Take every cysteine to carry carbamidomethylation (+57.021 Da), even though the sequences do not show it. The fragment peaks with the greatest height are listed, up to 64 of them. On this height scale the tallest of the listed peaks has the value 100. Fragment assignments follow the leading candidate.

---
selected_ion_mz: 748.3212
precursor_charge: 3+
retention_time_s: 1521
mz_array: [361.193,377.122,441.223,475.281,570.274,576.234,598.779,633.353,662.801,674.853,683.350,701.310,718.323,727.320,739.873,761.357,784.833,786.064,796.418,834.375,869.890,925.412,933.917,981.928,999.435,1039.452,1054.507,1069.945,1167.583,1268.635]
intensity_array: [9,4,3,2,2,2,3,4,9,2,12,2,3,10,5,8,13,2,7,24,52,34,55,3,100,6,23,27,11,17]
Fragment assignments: 361.193 -> y2+ | 761.357 -> y6+ | 1039.452 -> y8+ | 662.801 -> y10++ | 727.320 -> y11++ | 784.833 -> y12++ | 834.375 -> y13++ | 869.890 -> y14++ | 933.917 -> y15++ | 999.435 -> y16++ | 576.234 -> b5+ | 718.323 -> y11-H2O++ | 925.412 -> y15-NH3++
Sequence: NMMQAVDEERYDEAAEWR, probability 0.99
PTMs: none
Cleavages seen: 10 of 17
Measured neutral mass: 2241.942 Da
Probably co-isolated: MPTLEEYGTNLTK/2 at m/z 748.87, with 633.353 -> y6+ | 796.418 -> y7+ | 1054.507 -> y9+ | 1167.583 -> y10+ | 1268.635 -> y11+

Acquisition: The sample was taken from Arabidopsis thaliana. Protease: trypsin. MS instrument: Q Exactive.